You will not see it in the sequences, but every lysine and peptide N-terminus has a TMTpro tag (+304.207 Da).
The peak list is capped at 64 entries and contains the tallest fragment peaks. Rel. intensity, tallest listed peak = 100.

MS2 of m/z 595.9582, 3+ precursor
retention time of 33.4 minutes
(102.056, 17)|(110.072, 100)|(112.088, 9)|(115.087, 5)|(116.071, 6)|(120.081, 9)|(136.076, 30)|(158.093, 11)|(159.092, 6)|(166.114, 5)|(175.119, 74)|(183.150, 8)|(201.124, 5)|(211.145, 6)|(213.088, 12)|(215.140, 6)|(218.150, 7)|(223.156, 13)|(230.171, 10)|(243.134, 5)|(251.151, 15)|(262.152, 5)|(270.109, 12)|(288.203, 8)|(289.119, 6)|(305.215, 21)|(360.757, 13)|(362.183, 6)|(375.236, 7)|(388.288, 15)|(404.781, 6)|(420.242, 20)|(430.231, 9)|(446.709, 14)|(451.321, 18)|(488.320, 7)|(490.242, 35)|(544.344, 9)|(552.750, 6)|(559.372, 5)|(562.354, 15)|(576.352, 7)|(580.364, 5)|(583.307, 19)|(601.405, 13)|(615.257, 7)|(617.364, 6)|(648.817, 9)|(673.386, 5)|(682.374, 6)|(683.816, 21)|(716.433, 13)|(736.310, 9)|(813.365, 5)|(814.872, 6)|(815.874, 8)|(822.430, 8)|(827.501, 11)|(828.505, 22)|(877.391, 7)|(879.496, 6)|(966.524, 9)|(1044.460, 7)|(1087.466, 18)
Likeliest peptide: DYVPDRMDWER [0.99]
Matched intensity: 40%
Bonds covered: 7 of 10
From protein: YLP motif-containing protein 1 (Ylpm1, D3YWX2)
Neutral mass: 1784.853 Da
Order not shown by the fragments: P4-D5, M7-D8, W9-E10
Identified fragments:
(102.056, 17) immonium E|(110.072, 100) n/a|(112.088, 9) immonium R-NH3|(115.087, 5) n/a|(116.071, 6) n/a|(120.081, 9) n/a|(136.076, 30) immonium Y|(158.093, 11) y1-NH3|(159.092, 6) immonium W|(166.114, 5) n/a|(175.119, 74) y1|(183.150, 8) n/a|(201.124, 5) n/a|(211.145, 6) n/a|(213.088, 12) n/a|(215.140, 6) n/a|(218.150, 7) n/a|(223.156, 13) n/a|(230.171, 10) n/a|(243.134, 5) n/a|(251.151, 15) n/a|(262.152, 5) n/a|(270.109, 12) n/a|(288.203, 8) n/a|(289.119, 6) n/a|(305.215, 21) tag ion|(360.757, 13) n/a|(362.183, 6) n/a|(375.236, 7) n/a|(388.288, 15) n/a|(404.781, 6) n/a|(420.242, 20) b1|(430.231, 9) n/a|(446.709, 14) y6 2+|(451.321, 18) n/a|(488.320, 7) n/a|(490.242, 35) y3|(544.344, 9) n/a|(552.750, 6) y8 2+|(559.372, 5) n/a|(562.354, 15) n/a|(576.352, 7) n/a|(580.364, 5) n/a|(583.307, 19) b2|(601.405, 13) n/a|(615.257, 7) internal PDRMD|(617.364, 6) n/a|(648.817, 9) b8 2+|(673.386, 5) n/a|(682.374, 6) b3|(683.816, 21) y10 2+|(716.433, 13) n/a|(736.310, 9) y5|(813.365, 5) n/a|(814.872, 6) n/a|(815.874, 8) n/a|(822.430, 8) n/a|(827.501, 11) n/a|(828.505, 22) n/a|(877.391, 7) n/a|(879.496, 6) n/a|(966.524, 9) n/a|(1044.460, 7) n/a|(1087.466, 18) y8-NH3

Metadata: Sample from Mus musculus. Sample details: run type: fraction series; material: liver; fraction: 22. Protein digestion was performed with trypsin. The fragmentation method was HCD, and the measurements were made on Orbitrap Exploris 480.